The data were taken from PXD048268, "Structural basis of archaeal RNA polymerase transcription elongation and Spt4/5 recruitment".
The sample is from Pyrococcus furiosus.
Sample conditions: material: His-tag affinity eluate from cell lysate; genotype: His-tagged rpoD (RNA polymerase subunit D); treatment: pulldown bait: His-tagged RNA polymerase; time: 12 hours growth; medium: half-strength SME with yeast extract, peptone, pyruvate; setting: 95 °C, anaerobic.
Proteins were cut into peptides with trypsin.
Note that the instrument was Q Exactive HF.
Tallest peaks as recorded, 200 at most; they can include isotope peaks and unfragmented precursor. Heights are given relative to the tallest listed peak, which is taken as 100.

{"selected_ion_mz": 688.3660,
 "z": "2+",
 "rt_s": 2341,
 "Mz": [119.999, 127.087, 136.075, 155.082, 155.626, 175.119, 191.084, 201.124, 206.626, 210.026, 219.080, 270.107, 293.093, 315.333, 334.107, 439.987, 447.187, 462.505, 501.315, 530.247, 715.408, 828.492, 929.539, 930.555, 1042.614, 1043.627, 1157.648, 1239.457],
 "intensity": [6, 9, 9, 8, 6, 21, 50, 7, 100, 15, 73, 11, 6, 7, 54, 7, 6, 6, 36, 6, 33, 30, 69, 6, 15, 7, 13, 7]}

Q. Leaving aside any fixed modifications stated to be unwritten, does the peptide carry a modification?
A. Yes, the peptide carries oxidation on M1.

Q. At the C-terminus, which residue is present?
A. The residue is arginine (R).

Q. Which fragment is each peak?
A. 219.080 is b2, 929.539 is y8, 334.107 is b3, 191.084 is a2, 501.315 is y4, 715.408 is y6, 828.492 is y7, 175.119 is y1, 1042.614 is y9, 1157.648 is y10, 270.107 is b3-CH4SO, 155.082 is b2-CH4SO, 447.187 is b4

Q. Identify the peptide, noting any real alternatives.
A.
1. M[Oxidation]ADITIVDNIVR	very strong

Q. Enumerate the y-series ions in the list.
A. y1, y4, y6, y7, y8, y9 and y10.

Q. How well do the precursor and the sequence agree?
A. Calculated m/z 688.3661 implies an error of -0.2 ppm.